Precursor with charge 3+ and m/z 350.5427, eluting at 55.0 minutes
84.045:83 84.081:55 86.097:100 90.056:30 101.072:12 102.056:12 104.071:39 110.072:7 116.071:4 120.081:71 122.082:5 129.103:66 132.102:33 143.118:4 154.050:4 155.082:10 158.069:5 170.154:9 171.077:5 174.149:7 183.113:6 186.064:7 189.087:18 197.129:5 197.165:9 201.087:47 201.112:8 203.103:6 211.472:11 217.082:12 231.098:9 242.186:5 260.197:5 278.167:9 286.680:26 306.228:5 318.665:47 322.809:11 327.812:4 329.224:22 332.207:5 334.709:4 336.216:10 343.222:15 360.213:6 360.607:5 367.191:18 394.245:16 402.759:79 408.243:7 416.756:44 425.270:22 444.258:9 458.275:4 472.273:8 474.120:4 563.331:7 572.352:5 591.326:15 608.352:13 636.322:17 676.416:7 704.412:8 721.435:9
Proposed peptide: KLSSRIFQA, probability 99%
PTMs: none; Chemical formula: C47H80N14O13; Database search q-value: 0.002; Protein match: BCL-6 corepressor-like protein 1 (BCORL1, Q5H9F3); Organism: Homo sapiens; Precursor neutral mass: 1048.606 Da; Residues whose order the peaks leave open: K1-L2, S3-R5
Matched peaks: 86.10 -> imm(L/I), 84.05 -> imm(Q-NH3), 120.08 -> imm(F), 84.08 -> imm(K-NH3), 201.09 -> y2-NH3, 416.76 -> b7++, 90.06 -> y1, 286.68 -> b5++, 343.22 -> b6++, 101.07 -> imm(Q), 444.26 -> internal LSSR, 278.17 -> b5-NH3++, 472.27 -> b8-NH3++, 408.24 -> b7-NH3++, 572.35 -> b5, 242.19 -> b2, 334.71 -> b6-NH3++

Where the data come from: The sample was taken from Homo sapiens. Sample conditions: strain: HAP1; material: cultured cells; extract: HLA class I immunopeptides (W6/32 immunoprecipitation). No protease was added before measurement. The measurements used Q Exactive HF as the mass spectrometer and HCD for fragmentation.